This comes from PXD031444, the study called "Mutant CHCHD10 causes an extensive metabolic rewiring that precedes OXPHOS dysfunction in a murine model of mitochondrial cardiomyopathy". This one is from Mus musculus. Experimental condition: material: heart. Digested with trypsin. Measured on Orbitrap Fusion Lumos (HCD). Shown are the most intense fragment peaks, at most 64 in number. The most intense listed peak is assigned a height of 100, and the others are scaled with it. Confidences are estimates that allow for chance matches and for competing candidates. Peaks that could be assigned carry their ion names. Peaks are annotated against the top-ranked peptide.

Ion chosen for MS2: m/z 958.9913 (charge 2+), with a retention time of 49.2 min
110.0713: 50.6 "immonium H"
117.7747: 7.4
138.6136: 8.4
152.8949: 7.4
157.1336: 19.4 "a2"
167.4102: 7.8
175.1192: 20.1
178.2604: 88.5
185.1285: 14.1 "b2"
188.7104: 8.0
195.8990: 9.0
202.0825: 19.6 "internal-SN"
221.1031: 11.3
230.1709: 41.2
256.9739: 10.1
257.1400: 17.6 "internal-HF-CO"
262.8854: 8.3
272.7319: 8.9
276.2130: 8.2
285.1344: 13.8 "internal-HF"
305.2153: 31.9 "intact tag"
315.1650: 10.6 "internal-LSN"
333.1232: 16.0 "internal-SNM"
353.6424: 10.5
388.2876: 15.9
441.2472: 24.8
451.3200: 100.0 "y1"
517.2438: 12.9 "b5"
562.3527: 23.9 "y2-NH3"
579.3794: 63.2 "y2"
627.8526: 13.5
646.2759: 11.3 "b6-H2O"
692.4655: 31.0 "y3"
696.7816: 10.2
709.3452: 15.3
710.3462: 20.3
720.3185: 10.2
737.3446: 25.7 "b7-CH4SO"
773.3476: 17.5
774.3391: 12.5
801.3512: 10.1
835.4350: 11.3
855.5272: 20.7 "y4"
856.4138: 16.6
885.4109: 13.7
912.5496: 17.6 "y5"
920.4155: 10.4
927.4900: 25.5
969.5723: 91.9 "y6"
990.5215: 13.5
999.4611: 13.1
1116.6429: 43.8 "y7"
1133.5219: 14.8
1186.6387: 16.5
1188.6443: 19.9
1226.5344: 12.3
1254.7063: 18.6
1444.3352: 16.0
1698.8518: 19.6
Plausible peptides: {"ALSNMM(ox)HFGGYIQK(tmtpro)": "leaning", "ALSNM(ox)MHFGGYIQK(tmtpro)": "doubtful", "ALSNMMH(ox)FGGYIQK(tmtpro)": "doubtful"}
These differ only in where the modification sits.
Species: Mus musculus
Precursor neutral mass: 1915.968 Da